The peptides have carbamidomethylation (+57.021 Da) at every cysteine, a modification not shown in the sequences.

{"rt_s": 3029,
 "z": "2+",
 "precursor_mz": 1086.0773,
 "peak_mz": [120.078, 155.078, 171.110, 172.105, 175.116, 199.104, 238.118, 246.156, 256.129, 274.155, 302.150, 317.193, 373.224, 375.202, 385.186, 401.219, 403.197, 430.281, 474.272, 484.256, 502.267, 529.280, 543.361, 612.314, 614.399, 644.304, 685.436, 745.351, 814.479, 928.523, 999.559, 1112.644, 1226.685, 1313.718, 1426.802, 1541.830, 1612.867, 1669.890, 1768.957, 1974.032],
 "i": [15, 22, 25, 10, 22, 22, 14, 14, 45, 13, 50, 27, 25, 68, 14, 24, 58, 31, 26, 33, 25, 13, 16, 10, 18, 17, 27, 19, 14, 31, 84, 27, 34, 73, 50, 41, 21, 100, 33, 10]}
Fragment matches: y2 +AR = 246.156 | y3 +A = 317.193 | y4 +L = 430.281 | y5 +I = 543.361 | y6 +A = 614.399 | y7 +A = 685.436 | y8 +E = 814.479 | y9 +N = 928.523 | y10 +A = 999.559 | y11 +I = 1112.644 | y12 +N = 1226.685 | y13 +S = 1313.718 | y14 +L = 1426.802 | y15 +D = 1541.830 | y16 +A = 1612.867 | y17 +G = 1669.890 | y18 +V = 1768.957 | b3 +TPG = 256.129 | b4 +F = 403.197 | b5 +V = 502.267 | b8 +GAD = 745.351 | b3-H2O = 238.118 | b4-H2O = 385.186 | b5-H2O = 484.256 | b7-H2O = 612.314 | a4 = 375.202 | a5 = 474.272 | internal PGF = 302.150 | internal PGFV = 401.219 | internal PGFVGA = 529.280 | imm. F = 120.078
Likeliest peptide: TPGFVGADLSNIANEAAILAAR (0.99)
Calculated mass: 2170.1382 Da; Cleavages seen: 18 of 21; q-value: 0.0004; Observed mass: 2170.140 Da; Residues the ladder does not order: T1-G3, A21-R22

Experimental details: The sample is from Methylomonas sp. Sample conditions: strain: DH-1; material: cells; medium: nitrate mineral salts medium with 20% methane. Digested with trypsin. Spectra were recorded on Q Exactive Plus using HCD fragmentation.